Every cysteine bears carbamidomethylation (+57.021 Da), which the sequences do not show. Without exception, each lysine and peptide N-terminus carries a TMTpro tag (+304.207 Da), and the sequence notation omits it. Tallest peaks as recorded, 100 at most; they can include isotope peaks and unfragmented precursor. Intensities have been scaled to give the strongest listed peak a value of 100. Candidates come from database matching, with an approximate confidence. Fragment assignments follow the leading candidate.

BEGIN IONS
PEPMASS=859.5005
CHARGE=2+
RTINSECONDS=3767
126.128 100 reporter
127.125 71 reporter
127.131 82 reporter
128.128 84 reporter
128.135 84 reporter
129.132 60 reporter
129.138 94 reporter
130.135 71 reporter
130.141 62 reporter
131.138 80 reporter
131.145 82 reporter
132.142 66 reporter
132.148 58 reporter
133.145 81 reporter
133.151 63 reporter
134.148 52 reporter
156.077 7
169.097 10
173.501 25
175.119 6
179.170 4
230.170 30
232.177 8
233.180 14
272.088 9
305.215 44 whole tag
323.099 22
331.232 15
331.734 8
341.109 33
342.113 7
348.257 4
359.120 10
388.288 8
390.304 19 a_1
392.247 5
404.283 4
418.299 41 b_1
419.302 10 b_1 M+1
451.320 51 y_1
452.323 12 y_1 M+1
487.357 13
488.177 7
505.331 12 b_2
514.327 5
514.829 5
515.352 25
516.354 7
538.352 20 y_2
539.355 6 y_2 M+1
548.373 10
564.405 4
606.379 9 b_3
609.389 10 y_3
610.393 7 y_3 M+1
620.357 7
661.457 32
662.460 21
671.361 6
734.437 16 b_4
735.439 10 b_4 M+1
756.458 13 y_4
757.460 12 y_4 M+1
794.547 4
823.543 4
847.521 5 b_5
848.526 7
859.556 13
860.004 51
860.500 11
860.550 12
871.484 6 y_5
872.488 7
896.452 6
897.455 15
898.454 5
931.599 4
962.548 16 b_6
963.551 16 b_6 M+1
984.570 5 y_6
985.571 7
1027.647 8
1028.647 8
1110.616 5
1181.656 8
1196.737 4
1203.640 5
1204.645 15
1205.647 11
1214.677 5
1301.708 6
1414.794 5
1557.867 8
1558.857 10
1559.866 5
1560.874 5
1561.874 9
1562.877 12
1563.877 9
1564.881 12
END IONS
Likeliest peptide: ISTQLDFASK - 99%
Mods: only the fixed ones
Formula: C65[13C]14H130N14[15N]4O23
Monoisotopic mass: 1716.9907 Da
Share of listed intensity explained: 70%
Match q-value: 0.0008
Observed mass: 1716.986 Da
Order not shown by the fragments: none

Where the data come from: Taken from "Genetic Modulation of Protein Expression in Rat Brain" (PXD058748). Organism(s): Rattus norvegicus. Sample conditions: material: whole brain. Proteolytic enzyme: trypsin. Run on Orbitrap Fusion, fragmented with HCD.